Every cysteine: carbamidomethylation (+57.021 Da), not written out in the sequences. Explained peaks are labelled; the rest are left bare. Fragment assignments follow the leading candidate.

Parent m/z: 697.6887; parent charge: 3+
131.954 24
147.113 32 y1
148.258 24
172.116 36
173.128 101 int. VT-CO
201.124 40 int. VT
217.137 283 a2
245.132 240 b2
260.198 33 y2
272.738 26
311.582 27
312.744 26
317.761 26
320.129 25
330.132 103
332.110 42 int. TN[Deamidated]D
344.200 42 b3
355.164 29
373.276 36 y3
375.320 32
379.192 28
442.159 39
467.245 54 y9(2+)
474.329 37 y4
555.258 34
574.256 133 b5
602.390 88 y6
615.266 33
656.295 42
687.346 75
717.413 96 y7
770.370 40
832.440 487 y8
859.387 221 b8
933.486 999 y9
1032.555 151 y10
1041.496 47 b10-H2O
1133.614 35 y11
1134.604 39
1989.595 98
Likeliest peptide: MLVDDIGDVTVTN[Deamidated]DGATILK (confident)
Molecular formula: C89H151N21O34S; Calculated mass: 2090.0453 Da; Error: -0.5 ppm; Matched intensity: 80%; Cleavages seen: 14 of 19; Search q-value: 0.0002; Precursor neutral mass: 2090.044 Da; Residues the ladder does not order: M1-L2, I6-D8, G15-A16

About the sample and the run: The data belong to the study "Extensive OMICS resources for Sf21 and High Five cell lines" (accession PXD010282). Organisms in this study: Spodoptera frugiperda and Trichoplusia ni. Proteolysis was carried out with trypsin. Processing: isotope clusters collapsed and converted to charge 1; other peaks left as measured.